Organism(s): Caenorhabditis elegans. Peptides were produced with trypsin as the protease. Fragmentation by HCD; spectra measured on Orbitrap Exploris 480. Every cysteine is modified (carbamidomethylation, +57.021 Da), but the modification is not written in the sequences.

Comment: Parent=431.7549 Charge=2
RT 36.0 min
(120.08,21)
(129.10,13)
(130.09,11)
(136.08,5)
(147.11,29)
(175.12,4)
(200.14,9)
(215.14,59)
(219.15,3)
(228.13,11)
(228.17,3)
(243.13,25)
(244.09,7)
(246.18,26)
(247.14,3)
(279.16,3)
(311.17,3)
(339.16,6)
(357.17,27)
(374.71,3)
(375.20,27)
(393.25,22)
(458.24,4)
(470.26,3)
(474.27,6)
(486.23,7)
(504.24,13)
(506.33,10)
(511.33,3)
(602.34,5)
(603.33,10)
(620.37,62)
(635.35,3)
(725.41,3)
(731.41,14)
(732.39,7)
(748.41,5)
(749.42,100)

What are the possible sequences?
IENLFVK (0.99)

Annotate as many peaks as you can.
[(120.08, "F immonium"), (129.10, "y1-H2O"), (130.09, "y1-NH3"), (147.11, "y1"), (200.14, "internal-NL-CO"), (215.14, "a2"), (219.15, "internal-FV-CO"), (228.13, "internal-NL"), (243.13, "b2"), (244.09, "internal-EN"), (246.18, "y2"), (247.14, "internal-FV"), (339.16, "b3-H2O"), (357.17, "b3"), (375.20, "internal-NLF"), (393.25, "y3"), (470.26, "b4"), (474.27, "internal-NLFV"), (504.24, "internal-ENLF"), (506.33, "y4"), (620.37, "y5"), (731.41, "y6-H2O"), (732.39, "y6-NH3"), (749.42, "y6")]

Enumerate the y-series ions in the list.
y1, y2, y3, y4, y5 and y6.

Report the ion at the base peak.
m/z 749.42 is identified as y6, representing the last 6 residues (ENLFVK), charge 1+.

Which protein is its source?
Myosin motor domain-containing protein (hum-4, Q20456), residues 377 to 383.